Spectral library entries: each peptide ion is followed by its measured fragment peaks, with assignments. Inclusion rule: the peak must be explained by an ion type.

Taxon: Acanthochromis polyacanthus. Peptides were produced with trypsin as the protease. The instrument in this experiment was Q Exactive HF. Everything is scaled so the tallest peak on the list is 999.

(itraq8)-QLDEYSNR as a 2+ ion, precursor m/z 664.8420
112.087 228 imm R-17
136.076 315 imm Y
158.093 256 y1-17
175.119 916 y1
305.211 999 intact tag
376.196 194 y3
433.270 827 b1
539.257 399 y4
661.378 283 b3
668.300 654 y5
783.326 263 y6
790.430 220 b4
896.406 343 y7
ID confidence: almost certain

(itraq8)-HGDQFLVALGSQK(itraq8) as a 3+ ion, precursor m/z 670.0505
101.071 283 imm Q
110.072 893 imm H
305.211 502 intact tag
371.692 313 b4^2
442.269 247 b1
445.225 512 b5^2
451.315 999 y1
499.291 58 b2
501.766 322 b6^2
551.298 57 b7^2
562.345 173 y2-17
579.370 127 y2
614.314 148 b3
666.412 204 y3
723.428 649 y4
742.367 204 b4
836.509 182 y5
889.438 334 b5
907.548 55 y6
1002.523 225 b6
ID confidence: almost certain

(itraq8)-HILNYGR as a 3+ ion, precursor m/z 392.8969
110.072 999 imm H
112.087 80 imm R-17
136.076 106 imm Y
158.092 114 y1-17
175.119 214 y1
215.114 41 y2-17
221.639 21 b1^2
305.210 88 intact tag
378.176 53 y3-17
395.203 60 y3
414.274 122 a1
442.269 386 b1
492.218 46 y4-17
509.247 221 y4
622.331 274 y5
735.411 64 y6
ID confidence: almost certain

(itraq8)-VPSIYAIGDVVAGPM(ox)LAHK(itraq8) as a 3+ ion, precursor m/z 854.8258
110.072 495 imm H
136.076 224 imm Y
298.176 69 int PSI
305.210 287 intact tag
376.288 106 a1
404.278 999 b1
451.315 400 y1
532.274 95 int PSIYA
659.413 91 y3
701.445 138 b4
864.520 90 b5
935.548 170 b6
1048.630 63 b7
1073.588 59 y7
1080.645 104 y8-64
1144.641 94 y8
1220.675 77 b9
ID confidence: almost certain

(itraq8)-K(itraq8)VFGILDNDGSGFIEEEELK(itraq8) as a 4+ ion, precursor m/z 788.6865
102.055 167 imm E
215.139 64 int IE-28
231.097 68 int EE-28
241.082 283 int EE-18
243.134 142 int IE
259.092 279 int EE
305.210 184 intact tag
369.257 48 b1^2
370.124 79 int EEE-18
372.175 51 int IEE
388.133 46 int EEE
451.316 999 y1
492.325 48 b3^2
520.841 72 b4^2
564.400 434 y2
577.380 111 b5^2
633.920 105 b6^2
675.428 57 y3-18
691.438 90 b7^2
693.445 185 y3
737.507 112 b1
805.969 116 b9^2
822.487 183 y4
834.485 54 b10^2
836.581 75 b2
869.482 48 b11-17^2
877.989 52 b11^2
897.502 158 b12-18^2
906.508 185 b12^2
933.510 46 y5-18
951.530 122 y5
980.045 105 b13^2
983.637 45 b3
1062.556 54 y6-18
1080.571 155 y6
ID confidence: almost certain